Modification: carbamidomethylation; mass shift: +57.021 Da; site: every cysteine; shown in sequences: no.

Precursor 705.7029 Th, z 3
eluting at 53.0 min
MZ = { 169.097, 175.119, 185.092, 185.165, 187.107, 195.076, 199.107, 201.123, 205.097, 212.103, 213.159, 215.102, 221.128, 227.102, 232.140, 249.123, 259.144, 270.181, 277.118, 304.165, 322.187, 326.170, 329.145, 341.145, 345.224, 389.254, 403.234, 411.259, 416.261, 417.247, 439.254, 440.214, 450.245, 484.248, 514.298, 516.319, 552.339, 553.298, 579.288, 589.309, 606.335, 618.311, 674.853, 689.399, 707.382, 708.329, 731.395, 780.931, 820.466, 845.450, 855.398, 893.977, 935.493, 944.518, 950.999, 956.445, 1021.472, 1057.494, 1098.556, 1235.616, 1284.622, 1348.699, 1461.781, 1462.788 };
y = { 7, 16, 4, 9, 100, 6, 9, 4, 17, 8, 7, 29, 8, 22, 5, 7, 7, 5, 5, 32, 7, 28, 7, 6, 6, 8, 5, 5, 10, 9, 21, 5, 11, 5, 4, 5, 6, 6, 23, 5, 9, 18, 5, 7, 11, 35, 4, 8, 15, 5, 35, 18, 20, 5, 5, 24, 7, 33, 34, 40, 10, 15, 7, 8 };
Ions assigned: 175.119 = y1 | 185.165 = int(VL-CO) | 187.107 = a2 | 199.107 = int(PE-CO) | 212.103 = int(NP) | 213.159 = int(VL) | 215.102 = b2 | 227.102 = int(PE) | 232.140 = y2 | 326.170 = int(PEV) | 329.145 = b3 | 341.145 = int(NPE) | 345.224 = y3 | 416.261 = y4 | 439.254 = int(PEVL) | 440.214 = int(VNPE) | 552.339 = int(PEVLI) | 589.309 = y5-NH3 | 606.335 = y5 | 618.311 = y10 2+ | 674.853 = y11 2+ | 689.399 = int(PEVLIH) | 707.382 = y6 | 731.395 = y12 2+ | 780.931 = y13 2+ | 820.466 = y7 | 845.450 = y14 2+ | 893.977 = y15 2+ | 935.493 = y8 | 950.999 = y16 2+ | 1098.556 = y9 | 1235.616 = y10 | 1348.699 = y11 | 1461.781 = y12 | 1462.788 = y12 M+1
Sequences that fit:
1. DVNPEVLIHYDLTW(kyn)ALGR [good]
Calculated mass: 2114.0797 Da; Precursor mass error: +3.4 ppm; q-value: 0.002; Species: Coprothermobacter proteolyticus

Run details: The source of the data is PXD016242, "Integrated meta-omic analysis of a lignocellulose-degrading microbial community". Experimental condition: organism: SEM1b microbial consortium (Ruminiclostridium thermocellum, Coprothermobacter proteolyticus, Methanothermobacter thermautotrophicus and others); material: cells from culture; medium: spruce cellulose medium; time: 13 h. The digestion used trypsin. The measurements used Q Exactive as the mass spectrometer and HCD for fragmentation.